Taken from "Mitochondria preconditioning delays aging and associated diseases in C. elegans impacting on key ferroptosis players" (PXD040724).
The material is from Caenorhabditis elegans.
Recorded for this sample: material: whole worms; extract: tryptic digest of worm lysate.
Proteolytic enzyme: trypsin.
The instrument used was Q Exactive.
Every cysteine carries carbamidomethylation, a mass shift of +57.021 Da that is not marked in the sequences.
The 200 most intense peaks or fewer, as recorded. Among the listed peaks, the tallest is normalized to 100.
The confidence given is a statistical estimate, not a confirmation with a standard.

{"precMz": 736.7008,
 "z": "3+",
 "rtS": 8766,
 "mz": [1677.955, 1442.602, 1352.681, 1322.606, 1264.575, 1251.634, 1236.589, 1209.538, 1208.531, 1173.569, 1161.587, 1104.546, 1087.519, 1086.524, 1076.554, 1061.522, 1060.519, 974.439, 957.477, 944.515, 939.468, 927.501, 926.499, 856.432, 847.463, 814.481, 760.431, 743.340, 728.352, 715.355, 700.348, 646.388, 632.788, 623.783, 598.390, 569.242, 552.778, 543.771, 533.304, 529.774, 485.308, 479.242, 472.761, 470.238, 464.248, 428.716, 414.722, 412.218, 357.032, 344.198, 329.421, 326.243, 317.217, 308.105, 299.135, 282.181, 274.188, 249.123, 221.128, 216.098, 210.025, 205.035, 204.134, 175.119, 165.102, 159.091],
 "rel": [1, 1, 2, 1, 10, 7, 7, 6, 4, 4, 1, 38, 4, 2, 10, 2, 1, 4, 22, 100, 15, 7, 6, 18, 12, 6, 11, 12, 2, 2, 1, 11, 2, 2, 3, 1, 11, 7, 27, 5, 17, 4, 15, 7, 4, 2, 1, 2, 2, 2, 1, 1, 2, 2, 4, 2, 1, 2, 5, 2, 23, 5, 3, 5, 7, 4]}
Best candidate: DDRLGWLTFCPSNLGTTVR
Reliability: 0.99
Monoisotopic mass: 2207.0793 Da
Mass error: +0.6 ppm
Matched intensity: 76%
Backbone bonds with an ion: 11 of 18
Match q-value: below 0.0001
Protein match: Probable arginine kinase F46H5.3 (F46H5.3, Q10454)
Neutral mass: 2207.081 Da
Order taken from the database: D1-W6, G15-T17
Fragment annotation:
159.091  imm(W)
175.119  y1
221.128  internal-TF-28
249.123  internal-TF
274.188  y2
299.135  internal-PSN
308.105  internal-FC
412.218  internal-PSNL
428.716  b7^2+
464.248  y9-17^2+
470.238  b8-18^2+
472.761  y9^2+
479.242  b8^2+
533.304  y5
543.771  b9-18^2+
552.778  b9^2+
623.783  b10-18^2+
632.788  b10^2+
646.388  y6
715.355  a6
743.340  b6
760.431  y7
847.463  y8
856.432  b7
926.499  y9-18
927.501  y9-18 isotope
939.468  b8-18
944.515  y9
957.477  b8
1076.554  a9
1087.519  b9-17
1104.546  b9
1236.589  a10
1264.575  b10